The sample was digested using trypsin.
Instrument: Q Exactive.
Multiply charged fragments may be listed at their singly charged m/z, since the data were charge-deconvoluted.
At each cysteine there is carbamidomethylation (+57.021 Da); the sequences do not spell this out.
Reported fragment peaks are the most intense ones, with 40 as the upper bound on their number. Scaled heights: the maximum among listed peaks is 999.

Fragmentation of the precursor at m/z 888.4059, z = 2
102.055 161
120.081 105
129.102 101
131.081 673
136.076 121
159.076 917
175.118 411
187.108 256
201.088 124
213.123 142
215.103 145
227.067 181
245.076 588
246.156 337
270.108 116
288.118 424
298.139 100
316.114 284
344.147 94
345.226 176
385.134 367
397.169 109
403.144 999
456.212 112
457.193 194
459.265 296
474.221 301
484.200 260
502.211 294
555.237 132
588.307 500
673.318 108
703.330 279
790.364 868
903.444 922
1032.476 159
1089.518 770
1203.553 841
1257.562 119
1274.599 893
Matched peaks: 175.118 [y1], 246.156 [y2], 345.226 [y3], 459.265 [y4], 588.307 [y5], 703.330 [y6], 790.364 [y7], 903.444 [y8], 1032.476 [y9], 1089.518 [y10], 1203.553 [y11], 1274.599 [y12], 159.076 [b2], 288.118 [b3], 403.144 [b4], 502.211 [b5], 1257.562 [y12-NH3], 270.108 [b3-H2O], 385.134 [b4-H2O], 484.200 [b5-H2O], 555.237 [b6-H2O], 131.081 [a2], 474.221 [a5], 187.108 [DV-CO internal], 201.088 [AE internal], 215.103 [DV internal], 227.067 [ED-H2O internal], 245.076 [ED internal], 316.114 [AED internal], 344.147 [EDV internal], 102.055 [imm(E)]
Assignment: SAEDVANGELSDENVAR (0.99)
Mass error: +0.2 ppm | Matched intensity: 92% | Bonds covered: 15 of 16 | Neutral mass: 1774.797 Da | Termini: one end was not made by the enzyme